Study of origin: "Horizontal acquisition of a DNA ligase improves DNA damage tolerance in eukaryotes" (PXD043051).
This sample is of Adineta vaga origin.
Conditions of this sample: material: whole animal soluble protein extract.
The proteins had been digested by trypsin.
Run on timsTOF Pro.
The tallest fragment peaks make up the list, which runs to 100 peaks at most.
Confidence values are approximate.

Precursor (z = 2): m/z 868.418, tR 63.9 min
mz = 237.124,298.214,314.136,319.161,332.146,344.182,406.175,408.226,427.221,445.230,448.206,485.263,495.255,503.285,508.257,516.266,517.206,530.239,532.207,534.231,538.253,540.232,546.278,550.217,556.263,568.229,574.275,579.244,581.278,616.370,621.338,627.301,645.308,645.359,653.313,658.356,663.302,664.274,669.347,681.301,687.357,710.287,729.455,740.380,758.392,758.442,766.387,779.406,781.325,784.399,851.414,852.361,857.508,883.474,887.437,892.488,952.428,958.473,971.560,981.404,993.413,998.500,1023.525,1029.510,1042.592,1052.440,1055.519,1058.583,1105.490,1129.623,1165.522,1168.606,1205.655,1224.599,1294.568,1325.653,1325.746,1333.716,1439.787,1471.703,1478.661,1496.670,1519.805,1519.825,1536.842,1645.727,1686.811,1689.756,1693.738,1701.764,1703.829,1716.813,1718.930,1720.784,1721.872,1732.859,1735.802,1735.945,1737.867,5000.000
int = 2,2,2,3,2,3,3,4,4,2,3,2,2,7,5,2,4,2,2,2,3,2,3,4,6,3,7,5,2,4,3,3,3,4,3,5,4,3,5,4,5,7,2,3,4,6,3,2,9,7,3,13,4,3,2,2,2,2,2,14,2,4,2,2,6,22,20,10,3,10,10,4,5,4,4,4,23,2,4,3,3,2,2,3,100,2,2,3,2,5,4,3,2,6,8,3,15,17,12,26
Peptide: TYSSEIGDVYIMTTR
Match confidence: 0.90
Could also be: n/a
Modified residues: none | Calculated mass: 1734.8135 Da | Explained intensity: 12% | Backbone bonds with an ion: 8 of 14 | Order not shown by the fragments: T1-Y2, S3-E5, M12-R15
Ion assignments: 508.257 [y4], 621.338 [y5], 784.399 [y6], 883.474 [y7], 998.500 [y8], 1055.519 [y9], 1168.606 [y10], 1471.703 [y13], 568.229 [b5], 952.428 [b9], 766.387 [y6-H2O], 550.217 [b5-H2O], 663.302 [b6-H2O], 237.124 [a2], 540.232 [a5]